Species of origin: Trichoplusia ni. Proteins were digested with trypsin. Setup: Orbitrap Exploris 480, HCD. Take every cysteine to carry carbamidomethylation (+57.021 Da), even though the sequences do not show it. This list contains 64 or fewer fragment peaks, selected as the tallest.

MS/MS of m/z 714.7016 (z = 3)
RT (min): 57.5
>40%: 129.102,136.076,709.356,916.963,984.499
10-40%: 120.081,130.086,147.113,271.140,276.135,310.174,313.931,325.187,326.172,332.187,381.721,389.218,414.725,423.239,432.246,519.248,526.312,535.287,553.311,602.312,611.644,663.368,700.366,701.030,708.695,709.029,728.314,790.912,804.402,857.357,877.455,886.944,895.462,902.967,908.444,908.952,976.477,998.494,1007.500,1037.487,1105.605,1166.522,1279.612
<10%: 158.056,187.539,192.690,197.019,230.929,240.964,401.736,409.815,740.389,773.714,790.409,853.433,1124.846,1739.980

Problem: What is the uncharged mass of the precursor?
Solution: Computed: 2141.083 Da. Method: (m/z − 1.00728) × 3.

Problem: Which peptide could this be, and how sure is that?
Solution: {"[Carbamyl]-NLVRHVTLECGREPQYK": 0.90}

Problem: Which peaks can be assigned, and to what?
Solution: 147.113 [y1]; 310.174 [y2]; 535.287 [y4]; 877.455 [y7]; 1037.487 [y8]; 519.248 [y8^2]; 1166.522 [y9]; 1279.612 [y10]; 886.944 [y14^2]; 158.056 [b1]; 271.140 [b2]; 526.312 [b4]; 663.368 [b5]; 332.187 [b5^2]; 381.721 [b6^2]; 432.246 [b7^2]; 1105.605 [b9]; 553.311 [b9^2]; 804.402 [b13^2]; 916.963 [b15^2]; 998.494 [b16^2]; 129.102 [y1-18]; 130.086 [y1-17]; 984.499 [y16-17^2]; 423.239 [b7-18^2]; 908.444 [b15-17^2]; 708.695 [precursor-18^3]; 709.029 [precursor-17^3]; 136.076 [imm Y]; 908.952 [b15-17^2+i]

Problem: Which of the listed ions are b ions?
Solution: b1, b2, b4, b5, b6, b7, b9, b13, b15 and b16.

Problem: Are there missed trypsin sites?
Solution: 2 left uncut: after R4 and R12.

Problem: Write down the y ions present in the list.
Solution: y1, y2, y4, y7, y8, y9, y10 and y14.